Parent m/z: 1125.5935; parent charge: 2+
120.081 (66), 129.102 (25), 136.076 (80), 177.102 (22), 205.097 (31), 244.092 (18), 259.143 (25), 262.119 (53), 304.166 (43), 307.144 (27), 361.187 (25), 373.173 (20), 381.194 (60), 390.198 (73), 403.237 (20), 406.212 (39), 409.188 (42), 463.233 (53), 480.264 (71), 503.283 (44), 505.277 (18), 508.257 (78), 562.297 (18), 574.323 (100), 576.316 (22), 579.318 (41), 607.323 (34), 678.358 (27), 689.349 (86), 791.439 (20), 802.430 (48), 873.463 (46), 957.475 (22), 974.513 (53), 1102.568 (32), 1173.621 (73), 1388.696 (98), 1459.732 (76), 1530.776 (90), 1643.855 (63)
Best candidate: GFGFVVIAASQAQTAIDALNEK (secure, 99%)
Calculated mass: 2249.1692 Da
Precursor mass error: +1.4 ppm
Intensity explained: 80%
Backbone bonds with an ion: 17 of 21
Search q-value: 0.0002
Organism: Vibrio cholerae
Precursor neutral mass: 2249.172 Da
Fragment annotation:
Imm-F: 120.081
y1-H2O: 129.102
a2: 177.102
b2: 205.097
internal-NE: 244.092
b3: 262.119
internal-GFV: 304.166
y3-NH3: 373.173
a4: 381.194
y3: 390.198
internal-GFVV: 403.237
b4: 409.188
a5: 480.264
y4: 503.283
b5: 508.257
y5: 574.323
b6: 607.323
y6: 689.349
b8: 791.439
y7: 802.430
y8: 873.463
y9-NH3: 957.475
y9: 974.513
y10: 1102.568
y11: 1173.621
y13: 1388.696
y14: 1459.732
y15: 1530.776
y16: 1643.855

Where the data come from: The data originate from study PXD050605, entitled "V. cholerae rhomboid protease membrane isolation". Source organism: Vibrio cholerae O1 biovar El Tor str. N16961. Membrane fractions of Vibrio cholerae wild type, a glpG deletion mutant and an rssP insertion mutant were compared by label-free proteomics. The aim was to find proteins that need the rhomboid proteases GlpG or RssP for membrane localization. The sample: strain: N16961; material: membrane fraction; fraction: gel band 10. The protease used was trypsin. Run on Orbitrap Fusion Lumos.